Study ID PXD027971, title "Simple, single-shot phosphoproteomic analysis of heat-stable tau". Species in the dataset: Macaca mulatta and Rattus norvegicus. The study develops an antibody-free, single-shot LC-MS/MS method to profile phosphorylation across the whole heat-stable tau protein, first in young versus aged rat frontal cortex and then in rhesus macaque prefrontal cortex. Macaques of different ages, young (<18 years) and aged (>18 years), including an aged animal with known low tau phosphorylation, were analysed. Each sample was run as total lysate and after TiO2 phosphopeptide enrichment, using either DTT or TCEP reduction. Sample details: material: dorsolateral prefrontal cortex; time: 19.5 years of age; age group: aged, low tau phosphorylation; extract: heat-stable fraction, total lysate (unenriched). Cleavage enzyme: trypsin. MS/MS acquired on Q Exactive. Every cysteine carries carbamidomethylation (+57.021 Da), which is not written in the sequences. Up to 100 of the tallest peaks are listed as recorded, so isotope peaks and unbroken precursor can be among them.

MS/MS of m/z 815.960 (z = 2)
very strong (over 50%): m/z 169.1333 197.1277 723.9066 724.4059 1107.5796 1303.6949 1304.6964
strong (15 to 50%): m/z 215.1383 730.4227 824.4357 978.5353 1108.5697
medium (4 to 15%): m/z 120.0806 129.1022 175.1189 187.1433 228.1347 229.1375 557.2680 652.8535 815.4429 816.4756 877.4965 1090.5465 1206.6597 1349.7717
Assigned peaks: 120.08 -> imm(F), 175.12 -> y1, 187.14 -> a2, 197.13 -> b2-H2O, 215.14 -> b2, 228.13 -> int NL, 730.42 -> y6, 877.50 -> y7, 978.54 -> y8, 1090.55 -> y9-NH3, 1107.58 -> y9, 1206.66 -> y10, 1303.69 -> y11, 1304.70 -> y11 isotope
Top candidate: ITIPVQ(deam)TFSNLQIR, probability 99%
Modified residues: deamidation on Q6; Elemental formula: C74H123N19O22; Theoretical neutral mass: 1629.9090 Da; Cleavages seen: 8 of 13; Precursor neutral mass: 1629.905 Da; Residues the ladder does not order: I1-T2, S9-I13